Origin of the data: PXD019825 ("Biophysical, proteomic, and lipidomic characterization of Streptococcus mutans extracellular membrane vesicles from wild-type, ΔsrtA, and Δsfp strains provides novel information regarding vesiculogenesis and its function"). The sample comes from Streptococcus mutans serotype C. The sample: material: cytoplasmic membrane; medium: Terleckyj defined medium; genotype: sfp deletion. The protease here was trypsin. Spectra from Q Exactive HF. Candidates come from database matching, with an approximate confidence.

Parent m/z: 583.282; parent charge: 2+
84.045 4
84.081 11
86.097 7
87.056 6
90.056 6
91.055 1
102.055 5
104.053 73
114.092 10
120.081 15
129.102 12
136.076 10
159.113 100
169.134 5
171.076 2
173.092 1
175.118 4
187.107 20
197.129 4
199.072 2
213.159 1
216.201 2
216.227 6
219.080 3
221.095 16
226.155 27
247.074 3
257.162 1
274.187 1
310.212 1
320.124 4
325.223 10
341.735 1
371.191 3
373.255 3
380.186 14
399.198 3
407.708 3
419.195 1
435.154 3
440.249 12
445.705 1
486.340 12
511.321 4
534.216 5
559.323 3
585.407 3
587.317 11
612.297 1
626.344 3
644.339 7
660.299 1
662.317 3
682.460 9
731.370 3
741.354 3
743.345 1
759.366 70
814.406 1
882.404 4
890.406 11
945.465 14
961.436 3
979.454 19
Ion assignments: y1+ 90.056, y2+ 221.095, y8+ 882.404, y9+ 979.454, b2+ 187.107, b5+ 511.321, b6+ 626.344, b9+ 945.465, y9-H2O+ 961.436, a2+ 159.113, int. VP-CO 169.134, int. VP 197.129, int. DM-CO 219.080, int. PK 226.155, int. DM 247.074, int. DFG 320.124, int. VPK 325.223, int. VDFG 419.195, int. DFGD 435.154, int. PKVD 440.249, int. PKVDF 587.317, int. PKVDFG 644.339, imm. K-NH3 84.081, imm. M 104.053, imm. F 120.081
Rank 1: SVPKVDFGDMA
P(correct): 0.99
PTMs: none
Calculated monoisotopic mass: 1164.5485 Da
Share of listed intensity explained: 62%
Bond coverage: 6 of 10
Protein: LemA family protein (lemA, Q93D94)
Location: 176-186
Species: Streptococcus mutans
Measured neutral mass: 1164.549 Da
Further peaks fit a co-eluting peptide: KKEIAFSNSYYTSEPVLVVR/4 at m/z 583.32, with y1+ 175.118, y2+ 274.187, y3+ 373.255, y4+ 486.340, y5+ 585.407, y6+ 682.460